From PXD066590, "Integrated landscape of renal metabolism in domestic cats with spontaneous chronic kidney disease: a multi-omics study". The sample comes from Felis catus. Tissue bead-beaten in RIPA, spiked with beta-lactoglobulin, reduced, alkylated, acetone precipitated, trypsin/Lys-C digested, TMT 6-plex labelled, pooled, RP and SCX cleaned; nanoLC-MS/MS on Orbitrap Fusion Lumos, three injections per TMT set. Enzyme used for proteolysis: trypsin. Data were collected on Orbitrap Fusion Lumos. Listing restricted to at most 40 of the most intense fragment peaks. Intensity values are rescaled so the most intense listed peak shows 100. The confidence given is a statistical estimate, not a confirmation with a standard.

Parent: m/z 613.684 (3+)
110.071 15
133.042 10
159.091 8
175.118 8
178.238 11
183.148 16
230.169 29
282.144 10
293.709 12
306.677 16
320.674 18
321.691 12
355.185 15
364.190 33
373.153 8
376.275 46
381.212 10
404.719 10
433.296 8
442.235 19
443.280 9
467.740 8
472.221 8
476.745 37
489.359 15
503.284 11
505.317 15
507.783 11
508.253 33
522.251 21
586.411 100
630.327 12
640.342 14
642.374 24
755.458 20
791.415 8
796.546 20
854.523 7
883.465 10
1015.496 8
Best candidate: (tmt)-C(cam)LHSVGC(cam)PLPLK(tmt) (confidence 0.99)
PTMs: a TMT 6/10/11-plex tag on the N-terminus, carbamidomethylation on C1, carbamidomethylation on C7 and a TMT 6/10/11-plex tag on K12; Molecular formula: C76[13C]8H141N19[15N]2O20S2; Calculated monoisotopic mass: 1838.0312 Da; Share of listed intensity explained: 56%; Protein: Phosphoenolpyruvate carboxykinase, cytosolic [GTP] (PCK1, A0ABI7WKA3); Species: Felis catus; Neutral mass: 1838.030 Da; Order taken from the database: C1-L2, V5-G6, P8-L9
Ion assignments: 110.07 (immonium H) | 133.04 (immonium C(cam)) | 230.17 (cleaved tag) | 293.71 (y3(2+)) | 320.67 (b3(2+)) | 355.19 (b4-H2O(2+)) | 364.19 (b4(2+)) | 376.28 (y1) | 404.72 (b5-H2O(2+)) | 442.24 (b6(2+)) | 489.36 (y2) | 503.28 (b2) | 522.25 (b7(2+)) | 586.41 (y3) | 640.34 (b3) | 796.55 (y5) | 883.47 (b6)